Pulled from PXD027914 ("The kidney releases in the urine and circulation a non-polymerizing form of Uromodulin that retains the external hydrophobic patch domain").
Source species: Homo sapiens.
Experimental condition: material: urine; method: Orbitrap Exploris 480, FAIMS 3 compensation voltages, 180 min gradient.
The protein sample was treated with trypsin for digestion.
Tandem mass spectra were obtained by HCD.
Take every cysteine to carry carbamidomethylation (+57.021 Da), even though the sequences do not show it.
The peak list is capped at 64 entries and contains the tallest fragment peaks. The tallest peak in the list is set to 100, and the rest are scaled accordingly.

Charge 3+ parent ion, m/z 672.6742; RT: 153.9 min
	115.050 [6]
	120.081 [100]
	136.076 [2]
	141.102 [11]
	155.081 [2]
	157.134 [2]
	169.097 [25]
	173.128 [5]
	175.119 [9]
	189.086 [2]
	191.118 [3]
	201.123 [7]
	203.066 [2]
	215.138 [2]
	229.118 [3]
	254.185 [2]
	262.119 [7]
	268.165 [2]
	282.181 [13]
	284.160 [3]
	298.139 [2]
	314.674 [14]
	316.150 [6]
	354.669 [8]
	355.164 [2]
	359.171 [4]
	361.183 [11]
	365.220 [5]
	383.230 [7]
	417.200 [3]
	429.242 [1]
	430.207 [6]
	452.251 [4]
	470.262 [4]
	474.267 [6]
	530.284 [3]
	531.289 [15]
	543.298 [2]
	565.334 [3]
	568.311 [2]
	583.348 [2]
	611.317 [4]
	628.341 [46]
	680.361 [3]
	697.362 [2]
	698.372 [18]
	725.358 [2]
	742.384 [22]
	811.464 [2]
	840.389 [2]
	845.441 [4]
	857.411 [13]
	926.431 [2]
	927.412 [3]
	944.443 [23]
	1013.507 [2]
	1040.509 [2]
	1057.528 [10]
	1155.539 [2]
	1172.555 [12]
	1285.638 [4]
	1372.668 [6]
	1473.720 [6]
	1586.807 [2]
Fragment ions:
115.050  b1
120.081  immonium F
141.102  internal-PA-CO
155.081  internal-PG
169.097  internal-PA
173.128  internal-SL-CO
175.119  y1
189.086  internal-TS
201.123  internal-SL
203.066  internal-SD
215.138  internal-LT
229.118  internal-LD
262.119  b2
268.165  internal-PGL
282.181  internal-PAL
298.139  internal-SLD-H2O
314.674  y6^2
316.150  internal-SLD
359.171  b3
361.183  y3
383.230  internal-PALT
417.200  internal-TSLD
430.207  b4
470.262  internal-PALTS
474.267  y4
531.289  y5
583.348  internal-PALTSL
611.317  y6-NH3
628.341  y6
725.358  y7-NH3
742.384  y7
840.389  y8-NH3
857.411  y8
926.431  y9-H2O
927.412  y9-NH3
944.443  y9
1040.509  y10-NH3
1057.528  y10
1172.555  y11
1285.638  y12
1372.668  y13
1473.720  y14
1586.807  y15
Proposed sequence: [+43.0058]-AFPALTSLDLSDNPGLGER
Match probability: 85%
Elemental formula: C87H138N24O31 | Calculated mass: 2014.9960 Da | Error: +2.4 ppm | Bonds covered: 17 of 18 | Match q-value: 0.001 | From protein: Monocyte differentiation antigen CD14 (CD14, P08571) | Location: 192-210 | Precursor neutral mass: 2015.001 Da | Residues whose order the peaks leave open: G17-E18